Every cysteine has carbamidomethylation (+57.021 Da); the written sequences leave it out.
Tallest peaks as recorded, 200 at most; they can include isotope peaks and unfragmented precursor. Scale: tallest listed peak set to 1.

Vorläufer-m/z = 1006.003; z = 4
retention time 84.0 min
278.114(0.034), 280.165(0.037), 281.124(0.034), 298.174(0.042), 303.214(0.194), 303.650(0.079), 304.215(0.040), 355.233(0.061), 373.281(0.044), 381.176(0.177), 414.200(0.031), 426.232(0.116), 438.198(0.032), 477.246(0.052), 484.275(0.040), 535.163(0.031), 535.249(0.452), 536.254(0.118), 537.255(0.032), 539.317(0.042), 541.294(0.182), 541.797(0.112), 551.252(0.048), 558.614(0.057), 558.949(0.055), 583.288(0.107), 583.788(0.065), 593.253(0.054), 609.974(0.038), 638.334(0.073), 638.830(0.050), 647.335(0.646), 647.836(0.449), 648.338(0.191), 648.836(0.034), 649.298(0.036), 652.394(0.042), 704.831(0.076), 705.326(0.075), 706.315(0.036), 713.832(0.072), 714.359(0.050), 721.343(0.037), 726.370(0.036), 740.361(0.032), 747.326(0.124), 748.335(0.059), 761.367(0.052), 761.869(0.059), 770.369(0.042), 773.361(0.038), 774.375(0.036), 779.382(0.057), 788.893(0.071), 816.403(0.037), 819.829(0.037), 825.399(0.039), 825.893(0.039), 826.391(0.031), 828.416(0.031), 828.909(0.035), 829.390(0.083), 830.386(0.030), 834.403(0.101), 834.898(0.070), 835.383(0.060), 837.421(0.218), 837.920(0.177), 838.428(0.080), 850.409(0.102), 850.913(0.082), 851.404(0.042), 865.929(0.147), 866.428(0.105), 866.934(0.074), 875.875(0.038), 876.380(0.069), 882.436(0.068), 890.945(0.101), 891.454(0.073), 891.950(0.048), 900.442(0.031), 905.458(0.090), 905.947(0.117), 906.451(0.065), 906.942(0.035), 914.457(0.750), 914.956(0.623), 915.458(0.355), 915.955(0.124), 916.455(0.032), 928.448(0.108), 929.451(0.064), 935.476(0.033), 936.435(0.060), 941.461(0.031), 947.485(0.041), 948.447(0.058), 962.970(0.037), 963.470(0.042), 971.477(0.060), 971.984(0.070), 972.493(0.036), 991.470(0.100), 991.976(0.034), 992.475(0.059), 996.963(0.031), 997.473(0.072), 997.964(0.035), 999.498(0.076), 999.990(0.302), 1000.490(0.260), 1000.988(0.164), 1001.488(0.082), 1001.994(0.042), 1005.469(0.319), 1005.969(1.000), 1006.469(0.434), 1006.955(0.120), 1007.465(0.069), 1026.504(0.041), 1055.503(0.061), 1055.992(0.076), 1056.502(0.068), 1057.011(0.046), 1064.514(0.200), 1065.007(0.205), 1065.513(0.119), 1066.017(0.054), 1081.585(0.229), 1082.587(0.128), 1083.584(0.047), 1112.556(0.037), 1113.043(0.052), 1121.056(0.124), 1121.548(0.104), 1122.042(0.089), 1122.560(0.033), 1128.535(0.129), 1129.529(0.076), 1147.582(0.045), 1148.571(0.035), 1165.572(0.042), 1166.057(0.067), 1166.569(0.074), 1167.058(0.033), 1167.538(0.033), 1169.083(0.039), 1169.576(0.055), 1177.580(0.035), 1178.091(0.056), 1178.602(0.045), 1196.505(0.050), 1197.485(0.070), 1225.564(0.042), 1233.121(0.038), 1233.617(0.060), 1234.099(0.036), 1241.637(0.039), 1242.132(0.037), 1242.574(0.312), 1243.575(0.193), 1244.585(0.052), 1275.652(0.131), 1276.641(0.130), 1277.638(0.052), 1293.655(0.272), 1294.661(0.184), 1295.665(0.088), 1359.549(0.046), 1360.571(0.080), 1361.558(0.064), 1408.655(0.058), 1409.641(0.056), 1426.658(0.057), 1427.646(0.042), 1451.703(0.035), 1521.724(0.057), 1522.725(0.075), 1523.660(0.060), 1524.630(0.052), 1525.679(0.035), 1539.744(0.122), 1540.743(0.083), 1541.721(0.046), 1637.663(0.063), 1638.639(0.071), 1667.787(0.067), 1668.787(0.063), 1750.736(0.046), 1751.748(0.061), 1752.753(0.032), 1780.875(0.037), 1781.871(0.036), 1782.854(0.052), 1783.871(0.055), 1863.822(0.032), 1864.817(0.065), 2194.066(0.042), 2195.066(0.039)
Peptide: SEGTFGIHVAENPSIQLLEGNPGPPADPDGGPRPQADRK
Reliability: very high
Alternative assignments: none found
Calculated mass: 4019.9726 Da | Explained intensity: 69% | Bond coverage: 21 of 38 | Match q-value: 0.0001 | From protein: Mitochondrial antiviral-signaling protein (MAVS, Q7Z434) | Protein positions: 462-500 | Protein's organism: Homo sapiens | Residues whose order the peaks leave open: S1-H8, P13-S14, A26-D27, P28-D29, P32-D37, R38-K39
Fragment assignments: y2+ (303.214), y8++ (484.275), y10+ (1081.585), y10++ (541.294), y12+ (1293.655), y12++ (647.335), y14++ (740.361), y15++ (788.893), y16++ (837.421), y16+++ (558.614), y17++ (865.929), y18++ (914.457), y18+++ (609.974), y19++ (971.477), y20++ (999.990), y21++ (1064.514), y22++ (1121.056), y23++ (1177.580), y24++ (1241.637), b8+ (829.390), b9+ (928.448), b10+ (999.498), b11+ (1128.535), b12+ (1242.574), b14+ (1426.658), b14++ (713.832), b15+ (1539.744), b15++ (770.369), b16+ (1667.787), b16++ (834.403), b17+ (1780.875), b17++ (890.945), b18++ (947.485), b21+ (2194.066), y12-H2O+ (1275.652), y12-H2O++ (638.334), y16-H2O++ (828.416), y16-NH3++ (828.909), y18-H2O++ (905.458), y18-NH3++ (905.947), y19-NH3++ (962.970), y20-NH3++ (991.470), y21-H2O++ (1055.503), y23-NH3++ (1169.083), y24-NH3++ (1233.121), b14-H2O+ (1408.655), b14-NH3+ (1409.641), b14-H2O++ (704.831), b15-H2O+ (1521.724), b15-NH3+ (1522.725), b15-H2O++ (761.367), b15-NH3++ (761.869), b16-H2O++ (825.399), b17-NH3++ (882.436), b23-H2O++ (1165.572), b23-NH3++ (1166.057), internal PSI-H2O (280.165), internal PSI (298.174), internal IQL (355.233), internal PPAD (381.176), internal VAEN (414.200), internal PSIQ (426.232), internal PGPPAD (535.249), internal PSIQL (539.317), internal PPADPD (593.253), y2+ isotope (304.215), internal PGPPAD isotope (536.254), internal PGPPAD 2nd isotope (537.255), y10++ isotope (541.797), y16+++ isotope (558.949), y12-H2O++ isotope (638.830), y12++ isotope (647.836), y12++ 2nd isotope (648.338), y12++ 3rd isotope (648.836), b16-H2O++ isotope (825.893), b16-H2O++ 2nd isotope (826.391), b8+ isotope (830.386), b16++ isotope (834.898), y16++ isotope (837.920), y16++ 2nd isotope (838.428), y17++ isotope (866.428), y17++ 2nd isotope (866.934), b17++ isotope (891.454), b17++ 2nd isotope (891.950), y18-NH3++ isotope (906.451), y18++ isotope (914.956), y18++ 2nd isotope (915.458), y18++ 3rd isotope (915.955), b9+ isotope (929.451), y19-NH3++ isotope (963.470), y19++ isotope (971.984), y19++ 2nd isotope (972.493), y20-NH3++ isotope (991.976), y20-NH3++ 2nd isotope (992.475), y20++ isotope (1000.490), y20++ 2nd isotope (1000.988), y20++ 3rd isotope (1001.488), y21++ isotope (1065.007), y21++ 2nd isotope (1065.513), y21++ 3rd isotope (1066.017), y10+ isotope (1082.587), y10+ 2nd isotope (1083.584), y22++ isotope (1121.548), y22++ 2nd isotope (1122.042), b11+ isotope (1129.529), b23-NH3++ isotope (1166.569), y23-NH3++ isotope (1169.576), y23++ isotope (1178.091), y23++ 2nd isotope (1178.602), y24-NH3++ isotope (1233.617), y24++ isotope (1242.132), b12+ isotope (1243.575), b12+ 2nd isotope (1244.585), y12+ isotope (1294.661), y12+ 2nd isotope (1295.665), b15+ isotope (1540.743), b16+ isotope (1668.787), b17+ isotope (1781.871), b21+ isotope (2195.066)

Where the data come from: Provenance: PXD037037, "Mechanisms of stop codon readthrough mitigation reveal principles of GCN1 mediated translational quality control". Species in the dataset: Caenorhabditis elegans and Homo sapiens. The proteins were cleaved with trypsin. The instrument was Q Exactive HF, and the fragmentation method was HCD.